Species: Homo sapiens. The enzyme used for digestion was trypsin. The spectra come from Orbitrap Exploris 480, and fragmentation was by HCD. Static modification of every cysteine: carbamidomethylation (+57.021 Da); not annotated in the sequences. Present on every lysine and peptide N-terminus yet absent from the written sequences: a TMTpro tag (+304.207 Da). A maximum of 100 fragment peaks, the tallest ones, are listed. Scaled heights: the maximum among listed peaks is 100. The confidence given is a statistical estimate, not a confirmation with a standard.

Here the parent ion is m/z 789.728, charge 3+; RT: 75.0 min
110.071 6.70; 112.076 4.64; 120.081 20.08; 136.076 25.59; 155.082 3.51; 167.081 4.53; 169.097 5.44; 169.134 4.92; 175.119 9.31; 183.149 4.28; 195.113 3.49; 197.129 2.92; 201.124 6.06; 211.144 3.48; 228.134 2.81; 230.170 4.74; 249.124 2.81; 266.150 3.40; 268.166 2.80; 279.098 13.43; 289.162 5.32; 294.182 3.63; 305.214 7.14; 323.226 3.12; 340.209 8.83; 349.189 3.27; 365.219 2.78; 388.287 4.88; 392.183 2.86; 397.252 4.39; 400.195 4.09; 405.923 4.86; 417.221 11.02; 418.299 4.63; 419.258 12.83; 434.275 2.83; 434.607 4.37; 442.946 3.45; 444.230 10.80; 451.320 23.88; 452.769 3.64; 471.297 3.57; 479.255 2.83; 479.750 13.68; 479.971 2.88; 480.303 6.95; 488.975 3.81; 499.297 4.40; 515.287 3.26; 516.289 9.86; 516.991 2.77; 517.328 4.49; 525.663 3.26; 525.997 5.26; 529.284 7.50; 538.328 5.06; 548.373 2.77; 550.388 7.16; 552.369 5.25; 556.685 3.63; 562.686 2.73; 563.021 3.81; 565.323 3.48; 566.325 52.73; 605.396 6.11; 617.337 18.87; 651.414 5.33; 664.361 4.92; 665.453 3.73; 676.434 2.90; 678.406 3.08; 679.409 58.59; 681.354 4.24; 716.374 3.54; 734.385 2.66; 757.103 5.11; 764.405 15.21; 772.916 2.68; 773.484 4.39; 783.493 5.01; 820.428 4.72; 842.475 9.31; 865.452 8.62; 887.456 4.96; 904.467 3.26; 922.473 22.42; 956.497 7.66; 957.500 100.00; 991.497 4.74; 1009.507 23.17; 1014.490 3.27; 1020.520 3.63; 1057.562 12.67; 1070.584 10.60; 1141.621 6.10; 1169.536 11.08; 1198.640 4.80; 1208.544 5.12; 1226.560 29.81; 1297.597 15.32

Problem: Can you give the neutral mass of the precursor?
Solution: Taking the proton mass 1.00728 off the m/z and then multiplying by 3 gives 2366.162 Da.

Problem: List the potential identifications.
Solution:
- NFLYDIAGCSGTFTVQNR	almost certain

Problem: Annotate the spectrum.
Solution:
120.08	immonium F
136.08	immonium Y
175.12	y1
201.12	int. TV
228.13	int. VQ
249.12	int. TF
279.10	int. YD
289.16	y2
305.21	tag ion
392.18	int. LYD
400.20	y3-NH3
417.22	y3
419.26	b1
516.29	y4
538.33	a2
566.33	b2
617.34	y5
651.41	a3
679.41	b3
764.41	y6
842.48	b4
865.45	y7
904.47	y8-H2O
922.47	y8
957.50	b5
991.50	y9-H2O
1009.51	y9
1070.58	b6
1141.62	b7
1169.54	y10
1198.64	b8
1208.54	y11-H2O
1226.56	y11
1297.60	y12

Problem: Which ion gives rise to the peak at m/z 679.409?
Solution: The identity of the m/z 679.409 peak is b3: the first 3 residues (NFL), charge 1+.

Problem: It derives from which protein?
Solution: GMP synthase [glutamine-hydrolyzing] (GMPS, P49915), residues 205 to 222.